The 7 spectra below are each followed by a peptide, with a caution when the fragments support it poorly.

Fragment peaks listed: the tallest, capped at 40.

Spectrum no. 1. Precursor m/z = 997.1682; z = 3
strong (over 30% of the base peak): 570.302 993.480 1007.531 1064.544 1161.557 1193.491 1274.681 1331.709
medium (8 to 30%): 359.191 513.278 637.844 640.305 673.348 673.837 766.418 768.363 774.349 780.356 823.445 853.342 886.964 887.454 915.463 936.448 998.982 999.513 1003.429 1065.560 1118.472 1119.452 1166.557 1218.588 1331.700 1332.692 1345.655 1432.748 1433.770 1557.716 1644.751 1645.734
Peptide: GPAGGKGDAGPAGPAGPAGNTGPLGPSGPVGPP[+15.9949]GAR
How sure: 35%
Peak labels:
513.278	y5
570.302	y6
637.844	y14(2+)
640.305	b8
766.418	y8
768.363	b10
823.445	y9
936.448	b12
993.480	b13
1007.531	y11
1064.544	y12
1161.557	b15
1218.588	b16
1274.681	y14
1331.709	y15
1345.655	y32-NH3(2+)
1432.748	y16
1557.716	b20

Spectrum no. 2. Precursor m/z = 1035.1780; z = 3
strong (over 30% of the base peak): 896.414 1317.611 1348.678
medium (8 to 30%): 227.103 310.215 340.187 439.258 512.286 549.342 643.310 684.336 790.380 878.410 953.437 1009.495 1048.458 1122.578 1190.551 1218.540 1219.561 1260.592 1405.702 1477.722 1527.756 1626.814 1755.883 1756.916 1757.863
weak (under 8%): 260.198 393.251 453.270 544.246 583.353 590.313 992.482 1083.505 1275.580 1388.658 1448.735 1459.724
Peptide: YASIC[+57.0215]QMH[+57.0215]GIVPIVEPEILPDGDHDLK
How sure: 20%
Alternative assignments: YASIC[+57.0215]QM[+57.0215]HGIVPIVEPEILPDGDHDLK 10%
These differ only in where the modification sits.
Peak labels for the leading candidate:
227.103	int(EP)
260.198	y2
310.215	int(IVP)
340.187	int(PEI)
439.258	int(PIVE)
453.270	int(PEIL)
512.286	y4
684.336	y6
878.410	y8-H2O
896.414	y8
992.482	y9-NH3
1009.495	y9
1122.578	y10
1190.551	a10
1218.540	b10
1317.611	b11
1348.678	y12
1459.724	y13-H2O
1477.722	y13
1527.756	b13
1626.814	b14
1755.883	b15

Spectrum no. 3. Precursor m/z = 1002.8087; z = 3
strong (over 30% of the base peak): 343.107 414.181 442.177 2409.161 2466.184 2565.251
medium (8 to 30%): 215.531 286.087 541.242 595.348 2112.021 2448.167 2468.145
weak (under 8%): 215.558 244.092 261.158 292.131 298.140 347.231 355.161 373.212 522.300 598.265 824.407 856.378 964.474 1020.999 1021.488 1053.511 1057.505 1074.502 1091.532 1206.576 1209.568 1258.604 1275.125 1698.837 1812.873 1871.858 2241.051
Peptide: C[+39.9949]AAGVVGPAEADIDFDIIRNDNDTFTVK
How sure: 40%
Peak labels:
286.087	b3
298.140	int(PAE)
343.107	b4
347.231	y3
355.161	int(GPAE)
414.181	a5
442.177	b5
541.242	b6
595.348	y5
598.265	b7
824.407	y7
1020.999	y17(2+)
1209.568	y10
1812.873	y15
2112.021	y18
2241.051	y19
2409.161	y21
2448.167	y22-H2O
2466.184	y22
2565.251	y23

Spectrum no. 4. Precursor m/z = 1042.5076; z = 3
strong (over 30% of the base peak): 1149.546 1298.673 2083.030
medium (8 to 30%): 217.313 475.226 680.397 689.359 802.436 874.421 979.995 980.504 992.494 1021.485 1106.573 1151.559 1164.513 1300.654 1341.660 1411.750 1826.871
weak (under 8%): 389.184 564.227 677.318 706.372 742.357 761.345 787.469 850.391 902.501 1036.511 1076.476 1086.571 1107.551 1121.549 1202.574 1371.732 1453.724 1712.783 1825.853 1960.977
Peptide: NEMATAASSSSLGKSYELPDGQVITIGNER
How sure: 60%
Peak labels:
475.226	y4
689.359	y6
706.372	y13(2+)
802.436	y7
979.995	y18-NH3(2+)
980.504	y18-NH3(2+) M+1
1036.511	prec-H2O(3+)
1086.571	y10
1298.673	y12
1411.750	y13

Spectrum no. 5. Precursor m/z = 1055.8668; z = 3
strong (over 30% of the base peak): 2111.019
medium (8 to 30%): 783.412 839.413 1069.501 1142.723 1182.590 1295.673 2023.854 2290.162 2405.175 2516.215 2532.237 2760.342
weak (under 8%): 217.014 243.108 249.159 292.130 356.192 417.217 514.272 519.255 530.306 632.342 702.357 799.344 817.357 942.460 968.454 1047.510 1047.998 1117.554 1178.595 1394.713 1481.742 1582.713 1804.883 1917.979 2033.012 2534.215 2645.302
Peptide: IYQNIQDGSLDLNAAESGVQHKPTAPQGGR with an M+1 precursor
How sure: 90%
Chemical formula: C134H214N42O47
Backbone bonds with an ion: 11 of 29
Peak labels:
243.108	int(QGG)
249.159	a2
356.192	int(QNI)
417.217	y4
514.272	y5
519.255	b4
632.342	b5
783.412	y8
1182.590	b22-H2O(2+)
1804.883	y18
1917.979	y19
2033.012	y20
2290.162	y23
2405.175	y24
2516.215	y25-NH3
2760.342	y27

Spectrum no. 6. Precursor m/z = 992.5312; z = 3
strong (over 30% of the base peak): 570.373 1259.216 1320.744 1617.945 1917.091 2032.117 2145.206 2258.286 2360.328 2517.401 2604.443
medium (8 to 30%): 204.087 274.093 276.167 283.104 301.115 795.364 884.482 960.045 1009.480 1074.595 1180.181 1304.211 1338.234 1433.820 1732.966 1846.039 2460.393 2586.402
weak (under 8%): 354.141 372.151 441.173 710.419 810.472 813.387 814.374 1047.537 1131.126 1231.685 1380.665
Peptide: EGNASGTTLLDALDAILPPSRPTDK[+57.0215]PLR
How sure: 70%
Peak labels:
283.104	b3-H2O
301.115	b3
354.141	b4-H2O
372.151	b4
441.173	b5-H2O
570.373	y4
813.387	b9-H2O
1180.181	y21(2+)
1259.216	y23(2+)
1320.744	y11
1338.234	y25(2+)
1433.820	y12
1617.945	y14
1732.966	y15
1846.039	y16
1917.091	y17
2032.117	y18
2145.206	y19
2258.286	y20
2460.393	y22
2517.401	y23
2586.402	y24-H2O
2604.443	y24

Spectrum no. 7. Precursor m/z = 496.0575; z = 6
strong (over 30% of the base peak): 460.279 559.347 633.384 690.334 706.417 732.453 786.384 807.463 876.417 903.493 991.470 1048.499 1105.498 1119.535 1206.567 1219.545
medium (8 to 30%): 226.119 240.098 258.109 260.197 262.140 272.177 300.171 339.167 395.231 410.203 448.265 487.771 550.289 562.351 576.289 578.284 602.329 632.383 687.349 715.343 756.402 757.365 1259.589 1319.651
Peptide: HGFHVHAFGDNTN[+0.9840]GC[+57.0215]ISAGPHFNPHDK
How sure: 75%
Alternative assignments: HGFHVHAFGDNTNGC[+57.0215]ISAGPHFNPHDK with an M+1 precursor 5%; HGFHVHAFGDN[+0.9840]TNGC[+57.0215]ISAGPHFNPHDK 5%
Deamidation and a 13C precursor both add about 1 Da.
Peak labels for the leading candidate:
226.119	int(AGP)
262.140	y2
550.289	a5
578.284	b5
687.349	a6
715.343	b6
757.365	y6
786.384	b7
876.417	y7-H2O
991.470	y8
1048.499	y9
1105.498	b10
1119.535	y10
1206.567	y11
1219.545	b11
1319.651	y12

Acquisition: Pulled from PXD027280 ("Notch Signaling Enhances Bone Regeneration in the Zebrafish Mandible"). Species: Danio rerio. The peptides result from digestion with trypsin. Spectrometer: Q Exactive HF. Charge deconvolution was applied to those fragments whose charge was readable.